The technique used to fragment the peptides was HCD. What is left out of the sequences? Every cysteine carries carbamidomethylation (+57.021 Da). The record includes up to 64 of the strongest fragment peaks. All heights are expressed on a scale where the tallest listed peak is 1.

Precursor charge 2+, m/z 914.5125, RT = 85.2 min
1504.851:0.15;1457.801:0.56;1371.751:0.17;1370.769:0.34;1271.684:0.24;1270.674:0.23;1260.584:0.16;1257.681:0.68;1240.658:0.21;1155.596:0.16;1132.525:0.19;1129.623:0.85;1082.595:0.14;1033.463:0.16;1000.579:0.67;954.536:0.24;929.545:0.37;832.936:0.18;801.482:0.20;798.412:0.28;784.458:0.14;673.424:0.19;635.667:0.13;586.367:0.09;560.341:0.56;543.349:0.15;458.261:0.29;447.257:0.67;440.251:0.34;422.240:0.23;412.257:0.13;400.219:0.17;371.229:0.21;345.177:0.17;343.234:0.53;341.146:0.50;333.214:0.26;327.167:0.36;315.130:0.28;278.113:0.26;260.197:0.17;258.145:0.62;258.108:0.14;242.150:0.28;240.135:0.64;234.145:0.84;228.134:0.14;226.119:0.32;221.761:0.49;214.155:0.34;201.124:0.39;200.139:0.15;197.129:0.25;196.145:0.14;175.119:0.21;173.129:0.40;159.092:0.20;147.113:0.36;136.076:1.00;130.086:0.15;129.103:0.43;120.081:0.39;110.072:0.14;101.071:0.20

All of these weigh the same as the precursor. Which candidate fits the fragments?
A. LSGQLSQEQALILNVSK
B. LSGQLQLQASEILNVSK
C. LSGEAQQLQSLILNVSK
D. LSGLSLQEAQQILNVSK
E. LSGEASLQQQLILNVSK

Result: D, LSGLSLQEAQQILNVSK. Count the b and y ions that match: 9 for A, 9 for B, 9 for C, 18 for D and 9 for E.

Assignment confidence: firm, 99%
Identified fragments: imm Q at 101.071; y1-H2O at 129.103; y1-NH3 at 130.086; y1 at 147.113; a2 at 173.129; internal LN-CO at 200.139; b2 at 201.124; internal LQ-CO at 214.155; internal LN at 228.134; y2 at 234.145; b3-H2O at 240.135; internal LQ at 242.150; internal QE at 258.108; b3 at 258.145; y3 at 333.214; a4 at 343.234; internal SGLS at 345.177; b4 at 371.229; b5-H2O at 440.251; y4 at 447.257; b5 at 458.261; y5 at 560.341; y6 at 673.424; y7-NH3 at 784.458; y7 at 801.482; y8 at 929.545; y9 at 1000.579; y10 at 1129.623; b11 at 1155.596; y11-NH3 at 1240.658; y11 at 1257.681; y12 at 1370.769; y13 at 1457.801